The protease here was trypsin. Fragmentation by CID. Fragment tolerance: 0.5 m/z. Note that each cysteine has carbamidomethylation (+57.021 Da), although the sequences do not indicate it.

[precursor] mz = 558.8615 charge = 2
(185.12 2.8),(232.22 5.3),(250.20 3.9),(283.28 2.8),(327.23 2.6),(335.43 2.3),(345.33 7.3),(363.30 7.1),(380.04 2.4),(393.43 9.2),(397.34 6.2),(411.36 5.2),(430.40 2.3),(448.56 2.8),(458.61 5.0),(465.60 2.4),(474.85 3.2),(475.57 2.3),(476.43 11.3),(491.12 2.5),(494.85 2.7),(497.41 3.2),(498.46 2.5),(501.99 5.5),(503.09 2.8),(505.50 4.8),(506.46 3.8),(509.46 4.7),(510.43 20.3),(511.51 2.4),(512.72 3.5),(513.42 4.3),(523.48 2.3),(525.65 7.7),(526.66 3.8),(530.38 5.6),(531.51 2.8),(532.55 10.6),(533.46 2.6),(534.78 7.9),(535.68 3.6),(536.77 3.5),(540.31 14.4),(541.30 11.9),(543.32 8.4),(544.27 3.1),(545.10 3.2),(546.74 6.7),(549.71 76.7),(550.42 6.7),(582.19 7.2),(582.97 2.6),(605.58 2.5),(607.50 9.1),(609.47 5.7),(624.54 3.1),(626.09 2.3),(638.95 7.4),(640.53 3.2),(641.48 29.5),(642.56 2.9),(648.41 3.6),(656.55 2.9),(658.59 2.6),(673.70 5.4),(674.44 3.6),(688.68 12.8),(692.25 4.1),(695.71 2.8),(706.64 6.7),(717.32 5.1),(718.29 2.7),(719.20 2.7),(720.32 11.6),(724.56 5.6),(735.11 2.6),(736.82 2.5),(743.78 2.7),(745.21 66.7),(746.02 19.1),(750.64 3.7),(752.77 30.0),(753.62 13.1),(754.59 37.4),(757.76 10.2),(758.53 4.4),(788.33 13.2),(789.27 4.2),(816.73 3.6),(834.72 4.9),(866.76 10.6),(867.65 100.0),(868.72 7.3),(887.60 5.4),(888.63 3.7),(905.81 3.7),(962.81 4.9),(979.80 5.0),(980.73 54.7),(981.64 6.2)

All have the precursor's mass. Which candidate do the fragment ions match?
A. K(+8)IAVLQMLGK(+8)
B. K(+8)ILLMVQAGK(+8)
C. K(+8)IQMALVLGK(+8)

B = K(+8)ILLMVQAGK(+8). Compare the matched b and y ions: 7 for A, 16 for B and 7 for C.

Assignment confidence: 99%
Peak identities: 283.28 (y3); 411.36 (y4); 510.43 (y5); 641.48 (y6); 754.59 (y7); 867.65 (y8); 980.73 (y9); 363.30 (b3); 476.43 (b4); 607.50 (b5); 706.64 (b6); 834.72 (b7); 393.43 (y4-H2O); 232.22 (b2-H2O); 688.68 (b6-H2O); 816.73 (b7-H2O); 335.43 (a3); 448.56 (a4); 549.71 (precursor-H2O 2+); 511.51 (y5 isotope); 642.56 (y6 isotope); 868.72 (y8 isotope); 981.64 (y9 isotope)